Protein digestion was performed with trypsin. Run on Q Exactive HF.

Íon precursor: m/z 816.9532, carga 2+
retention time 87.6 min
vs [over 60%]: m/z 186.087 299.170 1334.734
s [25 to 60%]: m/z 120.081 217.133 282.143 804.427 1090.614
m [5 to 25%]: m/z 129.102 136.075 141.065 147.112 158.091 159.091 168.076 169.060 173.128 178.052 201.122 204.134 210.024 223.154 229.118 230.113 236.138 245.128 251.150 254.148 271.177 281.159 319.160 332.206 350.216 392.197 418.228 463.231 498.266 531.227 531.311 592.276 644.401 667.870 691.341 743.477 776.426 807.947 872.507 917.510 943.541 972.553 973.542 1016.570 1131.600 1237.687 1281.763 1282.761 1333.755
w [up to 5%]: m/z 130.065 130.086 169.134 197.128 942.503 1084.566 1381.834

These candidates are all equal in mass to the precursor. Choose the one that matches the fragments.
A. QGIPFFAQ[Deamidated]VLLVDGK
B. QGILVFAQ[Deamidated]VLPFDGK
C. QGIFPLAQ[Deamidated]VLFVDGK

QGIPFFAQ[Deamidated]VLLVDGK, labeled A. For the b and y ions, the match counts are 14 for A, 7 for B and 9 for C.

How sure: 0.99
Annotation: 120.08 = imm(F), 129.10 = y(1)-H2O, 130.09 = y(1)-NH3, 147.11 = y(1), 158.09 = a(2), 168.08 = b(2)-H2O, 169.06 = b(2)-NH3, 186.09 = b(2), 201.12 = internal Q[Deamidated]V-CO, 204.13 = y(2), 217.13 = internal PF-CO, 229.12 = internal Q[Deamidated]V, 245.13 = internal PF, 271.18 = a(3), 281.16 = b(3)-H2O, 282.14 = b(3)-NH3, 299.17 = b(3), 319.16 = y(3), 392.20 = internal PFF, 418.23 = y(4), 463.23 = internal PFFA, 531.31 = y(5), 592.28 = internal PFFAQ[Deamidated], 644.40 = y(6), 667.87 = y(12)++, 691.34 = internal PFFAQ[Deamidated]V, 807.95 = precursor-H2O++, 872.51 = y(8), 943.54 = y(9), 1090.61 = y(10), 1237.69 = y(11), 1334.73 = y(12)